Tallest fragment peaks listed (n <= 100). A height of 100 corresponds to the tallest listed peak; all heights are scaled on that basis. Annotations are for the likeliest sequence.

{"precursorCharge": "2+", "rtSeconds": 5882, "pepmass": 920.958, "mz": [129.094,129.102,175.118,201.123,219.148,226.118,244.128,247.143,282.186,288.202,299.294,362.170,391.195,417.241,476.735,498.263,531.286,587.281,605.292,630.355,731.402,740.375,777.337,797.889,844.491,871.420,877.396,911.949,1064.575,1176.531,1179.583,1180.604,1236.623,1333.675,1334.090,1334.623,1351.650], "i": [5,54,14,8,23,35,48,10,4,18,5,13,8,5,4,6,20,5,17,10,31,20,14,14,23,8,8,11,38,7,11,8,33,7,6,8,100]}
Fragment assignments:
- 175.118: y1
- 201.123: TV internal
- 219.148: a2
- 244.128: DK internal
- 247.143: b2
- 288.202: y2
- 362.170: b3
- 391.195: FDK internal
- 417.241: y3
- 531.286: y4
- 587.281: b5-H2O
- 605.292: b5
- 630.355: y5
- 731.402: y6
- 740.375: y13^2
- 777.337: b7
- 797.889: y14^2
- 844.491: y7
- 871.420: y15^2
- 911.949: prec-H2O^2
- 1064.575: y9
- 1236.623: y11
- 1334.623: y12-NH3
- 1351.650: y12
Hits:
1) VFDKN[+0.9840]GDGYITVNELR (prob. 99%)
Modified residues: deamidation on N5
Chemical formula: C81H125N21O28
Calculated mass: 1839.9003 Da
Intensity explained: 76%
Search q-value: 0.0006
Measured neutral mass: 1839.901 Da

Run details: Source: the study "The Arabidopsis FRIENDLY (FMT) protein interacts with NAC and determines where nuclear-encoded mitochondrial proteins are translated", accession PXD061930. Sample source (organism): Arabidopsis thaliana. Conditions of this sample: material: seedlings; time: 8 days growth, 6 h biotin labelling; medium: liquid medium; extract: streptavidin-purified biotinylated proteins, on-bead trypsin digest. Digestion protease: trypsin. MS used: Q Exactive Plus.